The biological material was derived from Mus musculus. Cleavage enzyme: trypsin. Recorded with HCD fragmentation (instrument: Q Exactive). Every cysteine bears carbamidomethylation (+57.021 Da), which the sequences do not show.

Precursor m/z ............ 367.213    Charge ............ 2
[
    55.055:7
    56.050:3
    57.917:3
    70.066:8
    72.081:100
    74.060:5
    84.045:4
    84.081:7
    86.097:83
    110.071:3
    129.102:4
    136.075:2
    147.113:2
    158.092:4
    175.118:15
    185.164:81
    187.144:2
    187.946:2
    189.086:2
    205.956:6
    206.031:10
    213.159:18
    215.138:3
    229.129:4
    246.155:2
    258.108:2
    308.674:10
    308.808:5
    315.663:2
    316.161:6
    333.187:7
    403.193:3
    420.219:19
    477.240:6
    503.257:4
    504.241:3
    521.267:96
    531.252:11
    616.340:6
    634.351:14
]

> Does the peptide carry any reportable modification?
Negative.

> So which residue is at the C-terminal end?
Arginine (R)

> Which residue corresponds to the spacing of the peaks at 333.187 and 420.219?
A difference of 87.032 is observed; it matches serine (S), residue mass 87.032.

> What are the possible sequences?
{"TVLSSAR": "90%"}

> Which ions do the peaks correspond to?
ion	m/z
imm(V)	72.081
a1	74.060
imm(L/I)	86.097
y1-NH3	158.092
y1	175.118
int VL-CO	185.164
int VL	213.159
y2-NH3	229.129
y2	246.155
y3-NH3	316.161
y3	333.187
y4-NH3	403.193
y4	420.219

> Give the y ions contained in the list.
y1, y2, y3 and y4.

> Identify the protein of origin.
Ral GTPase-activating protein subunit alpha-1 (Ralgapa1, Q6GYP7), residues 1275 to 1281.

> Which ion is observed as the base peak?
m/z 72.081 is labelled imm(V), which refers to the immonium ion of valine.